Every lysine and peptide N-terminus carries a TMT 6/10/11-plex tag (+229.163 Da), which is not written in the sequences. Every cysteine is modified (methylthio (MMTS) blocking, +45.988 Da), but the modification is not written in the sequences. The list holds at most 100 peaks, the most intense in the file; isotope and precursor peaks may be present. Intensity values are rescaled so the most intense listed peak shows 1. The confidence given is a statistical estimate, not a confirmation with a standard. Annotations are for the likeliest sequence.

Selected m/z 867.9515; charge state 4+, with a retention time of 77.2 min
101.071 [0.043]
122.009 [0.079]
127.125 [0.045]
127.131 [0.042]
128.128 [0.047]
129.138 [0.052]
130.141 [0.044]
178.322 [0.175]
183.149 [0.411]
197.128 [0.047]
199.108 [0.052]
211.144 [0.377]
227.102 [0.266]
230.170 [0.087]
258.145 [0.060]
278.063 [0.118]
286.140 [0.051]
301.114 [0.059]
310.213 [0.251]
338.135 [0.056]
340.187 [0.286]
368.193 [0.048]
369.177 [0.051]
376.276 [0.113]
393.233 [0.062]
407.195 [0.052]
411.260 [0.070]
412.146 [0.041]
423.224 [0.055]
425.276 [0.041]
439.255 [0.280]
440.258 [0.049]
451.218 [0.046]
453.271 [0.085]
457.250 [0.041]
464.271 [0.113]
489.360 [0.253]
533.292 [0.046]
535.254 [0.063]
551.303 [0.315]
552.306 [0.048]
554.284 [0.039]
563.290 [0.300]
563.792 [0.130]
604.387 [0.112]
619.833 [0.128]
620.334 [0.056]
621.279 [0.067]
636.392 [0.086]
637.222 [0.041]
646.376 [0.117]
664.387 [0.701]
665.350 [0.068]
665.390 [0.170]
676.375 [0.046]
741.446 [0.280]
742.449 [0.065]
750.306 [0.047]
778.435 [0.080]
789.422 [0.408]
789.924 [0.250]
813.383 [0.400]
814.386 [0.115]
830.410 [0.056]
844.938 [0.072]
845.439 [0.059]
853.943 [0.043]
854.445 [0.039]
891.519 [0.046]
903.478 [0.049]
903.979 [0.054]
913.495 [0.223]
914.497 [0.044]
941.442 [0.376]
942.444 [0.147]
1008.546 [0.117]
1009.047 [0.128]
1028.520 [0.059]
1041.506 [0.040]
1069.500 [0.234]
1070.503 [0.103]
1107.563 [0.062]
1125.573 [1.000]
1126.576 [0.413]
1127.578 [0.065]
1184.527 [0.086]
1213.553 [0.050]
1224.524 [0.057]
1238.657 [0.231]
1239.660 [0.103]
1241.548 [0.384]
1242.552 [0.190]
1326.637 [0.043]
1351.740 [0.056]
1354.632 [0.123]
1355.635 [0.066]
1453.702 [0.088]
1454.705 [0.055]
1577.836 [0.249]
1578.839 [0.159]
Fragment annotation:
376.276: y1
489.360: y2
604.387: y3
741.446: y4
913.495: y6
457.250: y6²⁺
1028.520: y7
1125.573: y8
563.290: y8²⁺
1238.657: y9
619.833: y9²⁺
1351.740: y10
676.375: y10²⁺
1577.836: y12
789.422: y12²⁺
853.943: y13²⁺
903.478: y14²⁺
1008.546: y16²⁺
393.233: b1
464.271: b2
551.303: b3
664.387: b4
813.383: b5
941.442: b6
1069.500: b7
1184.527: b8
1241.548: b9
1354.632: b10
1453.702: b11
1107.563: y8-H2O
554.284: y8-H2O²⁺
844.938: y13-H2O²⁺
533.292: b3-H2O
646.376: b4-H2O
1224.524: b9-NH3
636.392: a4
1041.506: a7
1213.553: a9
1326.637: a10
183.149: internal-PI-CO
197.128: internal-VP
199.108: internal-EP-CO
211.144: internal-PI
227.102: internal-EP
278.063: internal-CQ
286.140: internal-N[+0.9840]GI
301.114: internal-QN[+0.9840]G
310.213: internal-IVP
340.187: internal-PEI
439.255: internal-PIVE
453.271: internal-PEIL
637.222: internal-PDGDHD
665.350: internal-PIVEPE
101.071: immonium Q
230.170: whole tag
127.125: reporter ion
127.131: reporter ion
128.128: reporter ion
129.138: reporter ion
130.141: reporter ion
440.258: internal-PIVE M+1
552.306: b3 M+1
563.792: y8²⁺ M+1
620.334: y9²⁺ M+1
665.390: b4 M+1
742.449: y4 M+1
789.924: y12²⁺ M+1
814.386: b5 M+1
845.439: y13-H2O²⁺ M+1
854.445: y13²⁺ M+1
903.979: y14²⁺ M+1
914.497: y6 M+1
942.444: b6 M+1
1009.047: y16²⁺ M+1
1070.503: b7 M+1
1126.576: y8 M+1
1127.578: y8 M+2
1239.660: y9 M+1
1242.552: b9 M+1
1355.635: b10 M+1
1454.705: b11 M+1
1578.839: y12 M+1
Possible identities: {"YASICQQN[+0.9840]GIVPIVEPEILPDGDHDLK": 0.98}
Modified residues: deamidation on N8 | Theoretical neutral mass: 3467.7722 Da | Precursor mass error: +1.3 ppm | Cleavages seen: 23 of 26 | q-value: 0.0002 | Measured neutral mass: 3467.777 Da | Order not shown by the fragments: P12-I13, P16-E17, G22-D23

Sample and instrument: Sample source (organism): Mus musculus. Recorded for this sample: strain: C57BL/6J; material: quadriceps muscle; extract: TiO2 phosphopeptide enrichment (acetyl-lysine flow-through); sex: female; mixed groups: young, aged, aged + Corylin, pooled reference. Digestion protease: trypsin. The spectra were recorded on Orbitrap Fusion Lumos.